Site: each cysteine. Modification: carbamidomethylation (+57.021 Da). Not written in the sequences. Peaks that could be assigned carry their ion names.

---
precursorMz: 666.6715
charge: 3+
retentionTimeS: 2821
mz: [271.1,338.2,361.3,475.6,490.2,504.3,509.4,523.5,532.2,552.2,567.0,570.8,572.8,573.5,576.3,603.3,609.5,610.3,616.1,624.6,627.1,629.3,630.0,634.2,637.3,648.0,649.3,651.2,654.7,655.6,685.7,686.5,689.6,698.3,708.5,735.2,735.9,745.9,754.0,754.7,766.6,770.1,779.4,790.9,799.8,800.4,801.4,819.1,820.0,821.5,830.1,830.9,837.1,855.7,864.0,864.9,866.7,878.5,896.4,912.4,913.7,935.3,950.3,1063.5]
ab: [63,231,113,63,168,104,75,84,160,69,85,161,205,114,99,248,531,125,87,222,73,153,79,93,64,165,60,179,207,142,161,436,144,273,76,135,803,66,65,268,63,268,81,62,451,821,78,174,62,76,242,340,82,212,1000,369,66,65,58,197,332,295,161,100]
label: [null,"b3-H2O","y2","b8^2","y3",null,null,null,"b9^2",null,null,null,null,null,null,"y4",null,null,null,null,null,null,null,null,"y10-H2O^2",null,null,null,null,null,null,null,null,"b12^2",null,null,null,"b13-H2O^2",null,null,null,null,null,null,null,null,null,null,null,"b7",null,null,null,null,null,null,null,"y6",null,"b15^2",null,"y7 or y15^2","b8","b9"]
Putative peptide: KLNFM(+15.99)GNEIGQFLEWR
Posterior probability: 99%
Also possible: none found
Elemental formula: C91H136N24O25S; Precursor error: +4.9 ppm; Bonds covered: 8 of 15; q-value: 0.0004; Species: Trichococcus patagoniensis; Observed mass: 1996.993 Da

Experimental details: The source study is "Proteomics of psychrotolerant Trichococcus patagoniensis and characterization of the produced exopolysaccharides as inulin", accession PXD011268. Taxon: Trichococcus patagoniensis. Sample conditions: strain: DSM 18806T; material: cells; treatment: growth at 30 °C; extract: French press lysate, in-gel tryptic digest; fraction: gel slice a. Digestion was done with trypsin. Setup: LTQ Orbitrap, CID. Low-resolution MS/MS; allow 0.5 m/z on fragment masses.